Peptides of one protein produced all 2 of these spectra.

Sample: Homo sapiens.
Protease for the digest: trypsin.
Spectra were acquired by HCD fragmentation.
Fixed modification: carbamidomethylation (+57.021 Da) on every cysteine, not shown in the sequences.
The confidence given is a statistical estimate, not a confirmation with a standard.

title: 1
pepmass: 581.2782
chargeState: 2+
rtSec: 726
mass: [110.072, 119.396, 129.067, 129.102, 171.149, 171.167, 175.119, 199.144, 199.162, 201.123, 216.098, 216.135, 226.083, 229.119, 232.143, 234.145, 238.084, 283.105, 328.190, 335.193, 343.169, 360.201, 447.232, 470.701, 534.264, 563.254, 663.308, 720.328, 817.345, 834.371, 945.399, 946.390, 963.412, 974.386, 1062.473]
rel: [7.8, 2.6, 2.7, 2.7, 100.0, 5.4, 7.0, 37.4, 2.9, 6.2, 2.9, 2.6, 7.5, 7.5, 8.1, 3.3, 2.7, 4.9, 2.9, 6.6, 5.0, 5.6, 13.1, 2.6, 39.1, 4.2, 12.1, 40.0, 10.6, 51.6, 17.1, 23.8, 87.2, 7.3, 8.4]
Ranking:
  VVENGESSQGR (99%)
Fragment matches: 171.149: a2 | 963.412: y9 | 834.371: y8 | 720.328: y7 | 534.264: y5 | 199.144: b2 | 946.390: y9-NH3 | 945.399: y9-H2O | 447.232: y4 | 663.308: y6 | 817.345: y8-NH3 | 1062.473: y10 | 232.143: y2 | 229.119: internal-VE | 175.119: y1 | 201.123: internal-VE-CO | 360.201: y3 | 343.169: y3-NH3 | 328.190: b3 | 216.098: internal-SQ

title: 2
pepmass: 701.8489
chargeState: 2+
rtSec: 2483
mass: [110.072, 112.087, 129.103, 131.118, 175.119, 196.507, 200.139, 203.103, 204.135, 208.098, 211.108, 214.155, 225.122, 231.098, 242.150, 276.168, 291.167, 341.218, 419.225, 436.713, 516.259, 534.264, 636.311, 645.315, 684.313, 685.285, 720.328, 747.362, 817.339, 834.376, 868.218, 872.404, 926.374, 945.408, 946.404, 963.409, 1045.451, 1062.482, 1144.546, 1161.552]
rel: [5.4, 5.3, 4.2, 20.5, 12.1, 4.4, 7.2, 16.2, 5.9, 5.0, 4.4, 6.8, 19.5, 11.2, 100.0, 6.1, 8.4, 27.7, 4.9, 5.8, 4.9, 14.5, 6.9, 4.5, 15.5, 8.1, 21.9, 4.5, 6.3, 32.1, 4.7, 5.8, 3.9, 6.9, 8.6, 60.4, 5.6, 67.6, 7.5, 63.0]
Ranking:
  IQVVENGESSQGR (99%)
Fragment matches: 242.150: b2 | 1062.482: y10 | 1161.552: y11 | 963.409: y9 | 834.376: y8 | 341.218: b3 | 720.328: y7 | 225.122: b2-NH3 | 534.264: y5 | 175.119: y1 | 945.408: y9-H2O | 214.155: a2 | 817.339: y8-NH3 | 1045.451: y10-NH3 | 112.087: immonium R-NH3 | 516.259: y5-H2O | 645.315: y12 2+

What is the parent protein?
Uromodulin (UMOD, P07911).

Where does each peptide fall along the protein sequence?
IQVVENGESSQGR (535-547), VVENGESSQGR (537-547).

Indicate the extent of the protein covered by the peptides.
13 of 640 residues covered (2%).